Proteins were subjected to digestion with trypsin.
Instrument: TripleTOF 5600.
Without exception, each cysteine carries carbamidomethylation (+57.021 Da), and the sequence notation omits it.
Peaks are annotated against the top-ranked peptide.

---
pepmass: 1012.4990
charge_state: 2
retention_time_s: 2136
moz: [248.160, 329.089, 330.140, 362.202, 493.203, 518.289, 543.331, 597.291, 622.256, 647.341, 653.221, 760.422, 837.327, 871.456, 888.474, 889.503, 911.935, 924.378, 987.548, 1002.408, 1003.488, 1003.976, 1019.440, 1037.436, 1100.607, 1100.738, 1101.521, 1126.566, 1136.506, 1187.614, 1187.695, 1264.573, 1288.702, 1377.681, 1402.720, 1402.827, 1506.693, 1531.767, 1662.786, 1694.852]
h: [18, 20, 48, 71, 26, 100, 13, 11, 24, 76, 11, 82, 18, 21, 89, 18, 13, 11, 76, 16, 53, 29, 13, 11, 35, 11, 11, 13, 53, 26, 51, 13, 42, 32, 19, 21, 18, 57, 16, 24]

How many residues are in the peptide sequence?
18 residues in total.

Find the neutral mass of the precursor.
2022.983 Da, the result of (m/z minus 1.00728) times 2.

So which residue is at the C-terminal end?
Lysine, K.

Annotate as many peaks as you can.
y2 = 248.160, y3 = 362.202, y5 = 518.289, y6 = 647.341, y7 = 760.422, y8 = 888.474, y9 = 987.548, y12 = 1288.702, y14 = 1531.767, y15 = 1694.852, b3 = 330.140, b4 = 493.203, b5 = 622.256, b7 = 837.327, b8 = 924.378, b9 = 1037.436, b10 = 1136.506, b11 = 1264.573, b12 = 1377.681, b13 = 1506.693, b15 = 1662.786, y8-NH3 = 871.456, b9-H2O = 1019.440, prec-H2O 2+ = 1003.488, prec-NH3 2+ = 1003.976

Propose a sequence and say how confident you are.
- SNQYENTSLVQIEGVNTK - near certain

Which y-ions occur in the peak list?
y2, y3, y5, y6, y7, y8, y9, y12, y14 and y15.

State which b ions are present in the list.
b3, b4, b5, b7, b8, b9, b10, b11, b12, b13 and b15.